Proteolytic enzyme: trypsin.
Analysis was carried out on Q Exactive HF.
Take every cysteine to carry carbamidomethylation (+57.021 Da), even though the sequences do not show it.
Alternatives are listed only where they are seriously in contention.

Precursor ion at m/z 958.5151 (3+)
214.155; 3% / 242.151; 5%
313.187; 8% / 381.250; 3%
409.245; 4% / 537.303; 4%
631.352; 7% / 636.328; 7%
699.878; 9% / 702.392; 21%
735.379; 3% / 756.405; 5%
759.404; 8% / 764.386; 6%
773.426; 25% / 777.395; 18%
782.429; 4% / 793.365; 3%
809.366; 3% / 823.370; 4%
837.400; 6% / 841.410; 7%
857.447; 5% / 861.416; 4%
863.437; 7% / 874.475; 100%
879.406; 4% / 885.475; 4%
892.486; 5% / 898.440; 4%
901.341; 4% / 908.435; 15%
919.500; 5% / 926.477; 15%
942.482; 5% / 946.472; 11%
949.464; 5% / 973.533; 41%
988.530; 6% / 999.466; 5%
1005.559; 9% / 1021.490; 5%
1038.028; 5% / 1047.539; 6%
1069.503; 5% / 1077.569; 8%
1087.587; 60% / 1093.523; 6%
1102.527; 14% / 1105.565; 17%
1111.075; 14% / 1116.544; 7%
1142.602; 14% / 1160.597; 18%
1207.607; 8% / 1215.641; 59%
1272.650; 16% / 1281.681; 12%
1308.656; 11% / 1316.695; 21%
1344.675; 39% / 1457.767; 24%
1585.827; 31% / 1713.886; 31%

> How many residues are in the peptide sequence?
Peptide length = 26 residues.

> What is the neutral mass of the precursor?
The expression (m/z − 1.00728) × 3 evaluates to 2872.523 Da.

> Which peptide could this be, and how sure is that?
QLALQVEQLHQQLEQNVTAANASLAR (prob. 99%)

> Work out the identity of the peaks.
214.155  a2
242.151  b2
313.187  b3
409.245  b4-NH3
537.303  b5-NH3
631.352  y6
699.878  b12-H2O++
702.392  y7
756.405  y8-NH3
773.426  y8
857.447  y16++
874.475  y9
892.486  b8-H2O
942.482  b16-NH3++
973.533  y10
1038.028  y19-NH3++
1077.569  b19-H2O++
1087.587  y11
1111.075  y20++
1160.597  y21++
1215.641  y12
1272.650  y23-NH3++
1316.695  y24++
1344.675  y13
1457.767  y14
1585.827  y15
1713.886  y16

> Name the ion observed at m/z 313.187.
Assignment for m/z 313.187: b3, i.e. the first 3 residues (QLA), charge 1+.

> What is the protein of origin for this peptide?
Nucleoporin FG repeat region protein (BN1205_108030, B6KRE5, Toxoplasma gondii), residues 272 to 297.

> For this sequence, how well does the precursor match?
+2.8 ppm, based on a calculated m/z of 958.5124.

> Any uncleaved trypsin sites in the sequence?
No.